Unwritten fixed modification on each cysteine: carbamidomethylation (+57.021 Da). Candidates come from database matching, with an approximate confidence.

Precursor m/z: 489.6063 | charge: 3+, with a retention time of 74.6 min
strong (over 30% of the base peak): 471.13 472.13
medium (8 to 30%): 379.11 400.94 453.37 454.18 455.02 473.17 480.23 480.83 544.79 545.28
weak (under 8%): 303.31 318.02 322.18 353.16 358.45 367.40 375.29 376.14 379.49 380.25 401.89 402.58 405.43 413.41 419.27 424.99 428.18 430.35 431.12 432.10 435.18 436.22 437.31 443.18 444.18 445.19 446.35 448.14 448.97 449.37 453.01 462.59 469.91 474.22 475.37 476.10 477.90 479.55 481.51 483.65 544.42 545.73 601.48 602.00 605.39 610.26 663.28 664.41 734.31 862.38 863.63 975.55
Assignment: TYVDALAQILGFR
Match confidence: probable
Competing matches: n/a
Mods: none
Calculated monoisotopic mass: 1465.7929 Da
Matched intensity: 12%
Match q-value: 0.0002
Precursor neutral mass: 1465.797 Da
Residues whose order the peaks leave open: T1-L6, F12-R13
Fragment ions:
y3 379.11
b10++ 544.79
y5 605.39
b8 862.38
b9 975.55
y2 322.18
b7 734.31
b6 663.28

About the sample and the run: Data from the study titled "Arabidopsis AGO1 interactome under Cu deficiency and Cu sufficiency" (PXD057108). Species sampled: Arabidopsis thaliana. Conditions of this sample: strain: Col-0; material: seedlings; time: 12 days growth; extract: Strep-Tactin affinity purification of TST-AGO1 complexes. Cleaved with trypsin. Instrument: Orbitrap Fusion, CID. Fragment tolerance: 0.5 m/z.